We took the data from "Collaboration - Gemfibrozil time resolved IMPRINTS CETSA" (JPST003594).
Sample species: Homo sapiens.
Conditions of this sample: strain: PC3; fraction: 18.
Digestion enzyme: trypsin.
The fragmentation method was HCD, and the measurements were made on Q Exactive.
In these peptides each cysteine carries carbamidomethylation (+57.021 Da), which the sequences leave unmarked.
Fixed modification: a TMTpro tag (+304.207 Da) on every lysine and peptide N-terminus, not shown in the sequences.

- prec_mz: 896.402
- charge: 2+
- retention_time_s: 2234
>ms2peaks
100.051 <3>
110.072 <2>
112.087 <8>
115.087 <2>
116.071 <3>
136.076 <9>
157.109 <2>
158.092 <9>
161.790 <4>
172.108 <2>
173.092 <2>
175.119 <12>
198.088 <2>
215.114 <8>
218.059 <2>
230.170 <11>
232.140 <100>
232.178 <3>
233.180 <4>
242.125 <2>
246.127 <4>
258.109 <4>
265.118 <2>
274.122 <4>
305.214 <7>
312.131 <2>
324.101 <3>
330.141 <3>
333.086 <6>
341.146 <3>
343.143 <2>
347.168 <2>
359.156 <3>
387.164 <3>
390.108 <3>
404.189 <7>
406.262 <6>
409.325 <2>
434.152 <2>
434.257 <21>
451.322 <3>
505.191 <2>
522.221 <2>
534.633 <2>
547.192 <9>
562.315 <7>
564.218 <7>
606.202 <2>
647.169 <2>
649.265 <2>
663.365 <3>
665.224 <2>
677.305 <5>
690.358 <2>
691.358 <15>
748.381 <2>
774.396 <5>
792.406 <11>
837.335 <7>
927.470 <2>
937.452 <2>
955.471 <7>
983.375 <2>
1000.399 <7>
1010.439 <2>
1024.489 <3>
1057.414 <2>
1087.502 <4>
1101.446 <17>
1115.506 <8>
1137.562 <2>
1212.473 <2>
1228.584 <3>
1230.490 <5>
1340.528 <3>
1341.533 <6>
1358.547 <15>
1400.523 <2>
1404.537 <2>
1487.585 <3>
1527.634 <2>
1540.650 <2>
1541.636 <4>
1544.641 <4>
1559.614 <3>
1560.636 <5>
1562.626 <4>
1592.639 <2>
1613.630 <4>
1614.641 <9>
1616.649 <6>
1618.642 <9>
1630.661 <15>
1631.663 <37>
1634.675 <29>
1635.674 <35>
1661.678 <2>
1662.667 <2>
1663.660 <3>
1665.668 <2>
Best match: EQETYCICGN[+0.9840]GR
P(correct): 99%
PTMs: deamidation on N10
Matched intensity: 59%
Cleavages seen: 11 of 11
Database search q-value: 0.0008
Protein match: Alpha-2-macroglobulin (A2M, Q7SIH1)
Residues: 843-854
Taxon: Bos taurus
Peak assignments: 112.087 (immonium R-NH3), 136.076 (immonium Y), 157.109 (y1-H2O+), 158.092 (y1-NH3+), 175.119 (y1+), 215.114 (y2-NH3+), 218.059 (int. CG), 232.140 (y2+), 246.127 (int. CI-CO), 258.109 (int. QE), 265.118 (int. TY), 274.122 (int. CI), 305.214 (whole tag), 324.101 (int. YC), 330.141 (y3-NH3+), 333.086 (int. CGN[+0.9840]), 341.146 (int. QET-H2O), 347.168 (y3+), 359.156 (int. QET), 387.164 (y4-NH3+), 390.108 (int. CGN[+0.9840]G), 404.189 (y4+), 406.262 (a1+), 434.152 (int. CIC), 434.257 (b1+), 522.221 (int. QETY), 547.192 (y5-NH3+), 562.315 (b2+), 564.218 (y5+), 663.365 (a3+), 677.305 (y6+), 691.358 (b3+), 774.396 (b4-H2O+), 792.406 (b4+), 837.335 (y7+), 927.470 (a5+), 937.452 (b5-H2O+), 955.471 (b5+), 983.375 (y8-NH3+), 1000.399 (y8+), 1087.502 (a6+), 1101.446 (y9+), 1115.506 (b6+), 1212.473 (y10-H2O+), 1228.584 (b7+), 1230.490 (y10+), 1340.528 (y11-H2O+), 1358.547 (y11+)